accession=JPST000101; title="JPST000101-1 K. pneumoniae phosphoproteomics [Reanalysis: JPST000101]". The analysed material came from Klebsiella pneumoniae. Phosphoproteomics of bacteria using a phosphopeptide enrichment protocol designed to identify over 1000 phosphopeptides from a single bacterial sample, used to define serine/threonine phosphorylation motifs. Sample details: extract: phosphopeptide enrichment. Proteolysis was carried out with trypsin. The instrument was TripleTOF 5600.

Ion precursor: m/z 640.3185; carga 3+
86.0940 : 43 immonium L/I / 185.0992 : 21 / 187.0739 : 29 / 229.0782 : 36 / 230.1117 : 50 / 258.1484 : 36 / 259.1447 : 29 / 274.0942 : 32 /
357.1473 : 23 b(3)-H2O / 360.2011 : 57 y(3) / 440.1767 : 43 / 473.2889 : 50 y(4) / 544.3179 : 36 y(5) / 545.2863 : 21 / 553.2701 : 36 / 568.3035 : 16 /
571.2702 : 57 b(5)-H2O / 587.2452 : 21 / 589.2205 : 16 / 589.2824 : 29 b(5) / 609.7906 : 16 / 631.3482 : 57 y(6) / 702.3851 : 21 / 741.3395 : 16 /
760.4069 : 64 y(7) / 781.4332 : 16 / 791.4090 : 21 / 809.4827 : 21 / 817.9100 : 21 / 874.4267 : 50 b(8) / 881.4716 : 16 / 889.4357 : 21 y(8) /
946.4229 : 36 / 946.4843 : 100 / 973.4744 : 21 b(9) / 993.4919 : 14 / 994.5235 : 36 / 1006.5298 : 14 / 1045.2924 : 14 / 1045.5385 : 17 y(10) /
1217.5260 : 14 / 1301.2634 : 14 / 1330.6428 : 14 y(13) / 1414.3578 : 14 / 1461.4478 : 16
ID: (cam)-DTTTIIDGVGEESAIQGR
P(correct): 50%
Neutral mass: 1917.934 Da